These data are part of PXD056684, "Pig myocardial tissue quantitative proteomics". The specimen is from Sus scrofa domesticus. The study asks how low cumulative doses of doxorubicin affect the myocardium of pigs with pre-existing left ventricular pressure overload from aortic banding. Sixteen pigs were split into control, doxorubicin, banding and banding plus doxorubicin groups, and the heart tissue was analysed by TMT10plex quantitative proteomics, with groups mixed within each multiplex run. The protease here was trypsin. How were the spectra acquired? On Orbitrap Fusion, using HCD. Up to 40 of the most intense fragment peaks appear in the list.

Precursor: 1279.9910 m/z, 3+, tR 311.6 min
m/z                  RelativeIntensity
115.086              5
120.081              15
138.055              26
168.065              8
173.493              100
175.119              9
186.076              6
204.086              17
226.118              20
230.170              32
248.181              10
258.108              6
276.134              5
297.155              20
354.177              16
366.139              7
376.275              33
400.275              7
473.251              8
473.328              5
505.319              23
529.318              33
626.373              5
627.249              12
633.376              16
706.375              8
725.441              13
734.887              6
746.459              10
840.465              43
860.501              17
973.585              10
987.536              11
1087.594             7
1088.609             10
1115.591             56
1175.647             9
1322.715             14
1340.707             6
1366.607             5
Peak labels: 120.08 is imm(F) | 226.12 is int. QP | 230.17 is whole tag | 258.11 is int. QE | 276.13 is int. FQ | 297.16 is int. PQA | 354.18 is int. QPQ | 376.28 is y1 | 400.28 is b2 | 505.32 is y2 | 529.32 is b3 | 626.37 is b4 | 633.38 is y3 | 725.44 is b5 | 746.46 is y4 | 840.47 is b6 | 860.50 is y5 | 973.59 is y6 | 987.54 is b7 | 1087.59 is a8 | 1088.61 is y7 | 1115.59 is b8 | 1175.65 is y8 | 1322.72 is y9 | 1340.71 is b10
Leading candidate: [TMT6plex]-GLEPVDFQPQAGFAAEGVESGTVFSDINLQEK[TMT6plex], 99%
Modified residues: a TMT 6/10/11-plex tag on the N-terminus and a TMT 6/10/11-plex tag on K32
Precursor mass error: -0.1 ppm
Matched intensity: 65%
Neutral mass: 3836.951 Da